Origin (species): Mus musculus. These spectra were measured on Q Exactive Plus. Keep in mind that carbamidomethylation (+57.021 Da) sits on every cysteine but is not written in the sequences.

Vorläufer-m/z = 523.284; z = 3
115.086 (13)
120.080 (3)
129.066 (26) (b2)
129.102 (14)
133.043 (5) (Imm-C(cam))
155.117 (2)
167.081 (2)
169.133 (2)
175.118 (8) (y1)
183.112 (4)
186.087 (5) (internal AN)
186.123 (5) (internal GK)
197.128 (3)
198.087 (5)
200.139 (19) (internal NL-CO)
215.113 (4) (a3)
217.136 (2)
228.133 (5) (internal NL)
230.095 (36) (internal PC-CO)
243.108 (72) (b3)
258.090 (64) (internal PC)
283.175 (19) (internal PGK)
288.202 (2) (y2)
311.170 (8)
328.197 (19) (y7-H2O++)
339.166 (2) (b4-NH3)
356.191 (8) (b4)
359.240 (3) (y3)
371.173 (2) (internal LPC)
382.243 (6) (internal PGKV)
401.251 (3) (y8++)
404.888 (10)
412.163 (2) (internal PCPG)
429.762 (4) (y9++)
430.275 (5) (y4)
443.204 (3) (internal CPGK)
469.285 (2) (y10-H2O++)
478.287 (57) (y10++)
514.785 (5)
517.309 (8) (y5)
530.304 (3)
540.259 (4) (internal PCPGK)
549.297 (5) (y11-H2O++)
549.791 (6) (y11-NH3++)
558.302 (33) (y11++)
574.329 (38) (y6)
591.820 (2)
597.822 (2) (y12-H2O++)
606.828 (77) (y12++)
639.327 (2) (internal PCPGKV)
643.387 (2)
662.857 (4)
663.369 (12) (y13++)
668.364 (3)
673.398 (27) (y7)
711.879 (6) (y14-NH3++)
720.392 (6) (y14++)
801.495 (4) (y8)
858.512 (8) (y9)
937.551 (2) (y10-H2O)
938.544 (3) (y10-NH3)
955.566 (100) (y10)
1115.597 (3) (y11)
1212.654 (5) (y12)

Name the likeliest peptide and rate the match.
GANLPCPGKVGSAALR - secure, 99%

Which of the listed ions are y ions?
y1, y2, y3, y4, y5, y6, y7, y8, y9, y10, y11, y12, y13 and y14.

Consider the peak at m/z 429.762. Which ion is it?
At m/z 429.762 the ion is y9++, which denotes the last 9 residues (GKVGSAALR), charge 2+.